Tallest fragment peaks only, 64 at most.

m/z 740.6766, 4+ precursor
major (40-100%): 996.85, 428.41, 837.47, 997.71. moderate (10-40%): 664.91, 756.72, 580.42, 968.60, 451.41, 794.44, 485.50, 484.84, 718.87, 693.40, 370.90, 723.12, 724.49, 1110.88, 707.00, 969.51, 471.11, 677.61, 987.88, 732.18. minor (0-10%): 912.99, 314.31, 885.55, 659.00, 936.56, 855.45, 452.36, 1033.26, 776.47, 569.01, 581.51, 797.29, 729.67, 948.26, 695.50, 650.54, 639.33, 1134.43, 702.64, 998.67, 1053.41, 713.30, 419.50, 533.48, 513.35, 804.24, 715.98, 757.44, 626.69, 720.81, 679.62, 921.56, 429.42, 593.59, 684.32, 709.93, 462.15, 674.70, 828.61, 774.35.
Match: [TMTpro]-AHNIDIPATQQIPHIEALLEK[TMTpro]
Est. probability: 99%
PTMs: a TMTpro tag on the N-terminus and a TMTpro tag on K21; Calculated monoisotopic mass: 2958.6788 Da; Precursor mass error: -0.5 ppm; Cleavages seen: 11 of 20; Residues the ladder does not order: A1-H2, A8-I12, P13-A17
Peak assignments: 451.41 y1+ | 580.42 y2+ | 693.40 y3+ | 677.61 y9++ | 948.26 y14++ | 996.85 y15++ | 664.91 y15+++ | 1053.41 y16++ | 1110.88 y17++ | 513.35 b2+ | 314.31 b3++ | 370.90 b4++ | 855.45 b5+ | 428.41 b5++ | 968.60 b6+ | 484.84 b6++ | 533.48 b7++ | 804.24 b12++ | 718.87 b17+++ | 1134.43 b18++ | 756.72 b18+++ | 794.44 b19+++ | 837.47 b20+++ or b5-H2O+ | 452.36 y1+ isotope | 581.51 y2+ isotope | 969.51 b6+ isotope

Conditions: Organism(s): Rattus norvegicus. Conditions of this sample: material: neurointermediate lobe of pituitary; strain: Sprague Dawley; fraction: 10. The digesting enzyme was trypsin. The instrument in this experiment was Orbitrap Fusion Lumos; ions were fragmented by CID. The fragment scans are low resolution (about ±0.5 m/z).